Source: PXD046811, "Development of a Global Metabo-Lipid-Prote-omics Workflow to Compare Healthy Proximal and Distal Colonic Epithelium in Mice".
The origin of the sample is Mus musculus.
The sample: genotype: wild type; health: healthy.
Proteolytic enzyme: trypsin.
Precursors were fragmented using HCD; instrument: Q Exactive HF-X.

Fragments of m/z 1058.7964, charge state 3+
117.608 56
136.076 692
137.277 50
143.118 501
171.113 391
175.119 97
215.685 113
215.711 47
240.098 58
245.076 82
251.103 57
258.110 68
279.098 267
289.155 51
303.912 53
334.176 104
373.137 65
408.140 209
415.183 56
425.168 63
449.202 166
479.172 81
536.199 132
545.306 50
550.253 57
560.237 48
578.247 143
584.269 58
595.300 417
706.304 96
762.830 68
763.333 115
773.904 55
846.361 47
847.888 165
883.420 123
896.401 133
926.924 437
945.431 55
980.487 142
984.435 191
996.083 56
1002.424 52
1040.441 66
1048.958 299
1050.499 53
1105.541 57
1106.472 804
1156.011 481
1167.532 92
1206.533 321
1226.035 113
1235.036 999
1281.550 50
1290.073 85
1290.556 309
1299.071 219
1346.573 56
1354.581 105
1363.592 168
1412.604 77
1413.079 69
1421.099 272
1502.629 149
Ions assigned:
136.076 → Y immonium
143.118 → a2
171.113 → b2
175.119 → y1
240.098 → EQ-H2O internal
245.076 → DE internal
251.103 → YD-CO internal
258.110 → EQ internal
279.098 → YD internal
334.176 → b3
373.137 → DEQ internal
408.140 → YDE internal
449.202 → b4
536.199 → YDEQ internal
550.253 → a5
560.237 → b5-H2O
578.247 → b5
584.269 → y8(2+)
595.300 → y4
706.304 → b6
762.830 → y11(2+)
763.333 → b7
846.361 → b8-H2O
847.888 → y13(2+)
896.401 → y6
926.924 → y15(2+)
945.431 → b9-H2O
984.435 → y16(2+)
1040.441 → y17-NH3(2+)
1048.958 → y17(2+)
1106.472 → y18(2+)
1156.011 → y19(2+)
1167.532 → y8
1206.533 → y20(2+)
1226.035 → y21-H2O(2+)
1235.036 → y21(2+)
1281.550 → b23-H2O(2+)
1290.073 → y22-H2O(2+)
1290.556 → b23(2+)
1299.071 → y22(2+)
1354.581 → y23-H2O(2+)
1363.592 → y23(2+)
1412.604 → y24-NH3(2+)
1421.099 → y24(2+)
1502.629 → y25(2+)
Assignment: AVYDEQGTVDEDSAGLNQDRDWDAYWR, 0.99
Modified residues: none | Molecular formula: C136H192N38O51 | Monoisotopic mass: 3173.3599 Da | Intensity explained: 88% | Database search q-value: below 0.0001 | Taxon: Mus musculus | Observed mass: 3173.367 Da